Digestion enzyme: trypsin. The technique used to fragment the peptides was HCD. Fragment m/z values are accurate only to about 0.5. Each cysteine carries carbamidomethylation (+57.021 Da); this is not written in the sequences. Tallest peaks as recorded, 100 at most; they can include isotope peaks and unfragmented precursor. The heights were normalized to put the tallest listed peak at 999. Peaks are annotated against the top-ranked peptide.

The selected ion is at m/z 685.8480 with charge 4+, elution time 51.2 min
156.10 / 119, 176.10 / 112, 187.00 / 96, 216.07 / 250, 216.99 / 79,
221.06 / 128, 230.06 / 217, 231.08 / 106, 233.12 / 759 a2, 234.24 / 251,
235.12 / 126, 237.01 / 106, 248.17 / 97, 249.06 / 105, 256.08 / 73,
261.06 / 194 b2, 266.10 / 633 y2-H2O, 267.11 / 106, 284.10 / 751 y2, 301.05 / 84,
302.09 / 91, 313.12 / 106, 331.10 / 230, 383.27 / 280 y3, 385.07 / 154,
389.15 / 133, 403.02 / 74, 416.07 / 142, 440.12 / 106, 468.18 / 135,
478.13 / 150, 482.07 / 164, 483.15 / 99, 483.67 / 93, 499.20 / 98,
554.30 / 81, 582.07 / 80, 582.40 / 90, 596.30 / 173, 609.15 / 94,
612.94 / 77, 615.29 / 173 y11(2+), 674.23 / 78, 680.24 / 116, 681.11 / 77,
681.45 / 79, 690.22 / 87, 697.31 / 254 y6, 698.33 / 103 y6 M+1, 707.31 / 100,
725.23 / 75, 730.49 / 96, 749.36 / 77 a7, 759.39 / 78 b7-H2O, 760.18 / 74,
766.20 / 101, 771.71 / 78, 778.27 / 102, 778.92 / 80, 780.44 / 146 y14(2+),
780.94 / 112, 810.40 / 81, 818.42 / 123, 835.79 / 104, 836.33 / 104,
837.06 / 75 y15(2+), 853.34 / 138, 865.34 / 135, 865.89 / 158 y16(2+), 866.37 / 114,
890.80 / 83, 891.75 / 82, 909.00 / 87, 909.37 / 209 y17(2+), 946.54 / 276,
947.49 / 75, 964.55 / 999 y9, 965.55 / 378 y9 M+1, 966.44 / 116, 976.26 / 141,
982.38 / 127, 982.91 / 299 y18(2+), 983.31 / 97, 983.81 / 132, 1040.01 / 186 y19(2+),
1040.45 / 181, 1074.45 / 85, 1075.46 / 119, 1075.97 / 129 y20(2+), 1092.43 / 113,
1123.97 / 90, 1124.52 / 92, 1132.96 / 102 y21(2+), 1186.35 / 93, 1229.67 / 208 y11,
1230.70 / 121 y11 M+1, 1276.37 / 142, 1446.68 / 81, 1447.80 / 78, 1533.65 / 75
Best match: IFTNDADFSGITNDHKPAVSQVVHK (high, 99%)
Calculated monoisotopic mass: 2739.3616 Da; Precursor mass error: +0.5 ppm; Matched intensity: 42%; Backbone bonds with an ion: 14 of 24; Order not fixed by the main ion series: I1-F2, T3-N4, T12-D14, H15-K16, P17-V19, S20-V22, H24-K25